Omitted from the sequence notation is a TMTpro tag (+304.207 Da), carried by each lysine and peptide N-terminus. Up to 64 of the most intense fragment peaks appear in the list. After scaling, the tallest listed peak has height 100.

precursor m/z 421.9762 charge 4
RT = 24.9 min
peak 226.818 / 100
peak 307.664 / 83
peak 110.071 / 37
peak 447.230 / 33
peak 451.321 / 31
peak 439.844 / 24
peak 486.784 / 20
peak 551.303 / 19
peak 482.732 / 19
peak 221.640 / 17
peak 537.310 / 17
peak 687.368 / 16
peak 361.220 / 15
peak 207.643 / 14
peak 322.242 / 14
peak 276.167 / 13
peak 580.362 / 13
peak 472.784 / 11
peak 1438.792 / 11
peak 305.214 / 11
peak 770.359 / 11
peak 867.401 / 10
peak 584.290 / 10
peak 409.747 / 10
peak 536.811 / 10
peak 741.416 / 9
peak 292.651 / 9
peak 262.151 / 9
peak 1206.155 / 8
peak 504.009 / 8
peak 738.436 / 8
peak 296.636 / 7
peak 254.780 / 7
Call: RPYPPGQ(+0.98)HGQSR
P(correct): 0.99
Next best: -
Theoretical neutral mass: 1683.8766 Da
Error: -0.5 ppm
Backbone bonds with an ion: 7 of 11
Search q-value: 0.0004
Protein's organism: Bdellovibrio bacteriovorus
Observed mass: 1683.876 Da
Order taken from the database: R1-Y3, G9-Q10, S11-R12
Peak annotations: 262.151 = y2, 447.230 = y4, 584.290 = y5, 292.651 = y5 2+, 770.359 = y7, 867.401 = y8, 482.732 = y9 2+, 361.220 = b3 2+, 409.747 = b4 2+, 486.784 = b6 2+, 551.303 = b7 2+, 110.071 = immonium H, 305.214 = intact tag

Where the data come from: Peptides were produced with trypsin as the protease. Acquired on Orbitrap Fusion Lumos.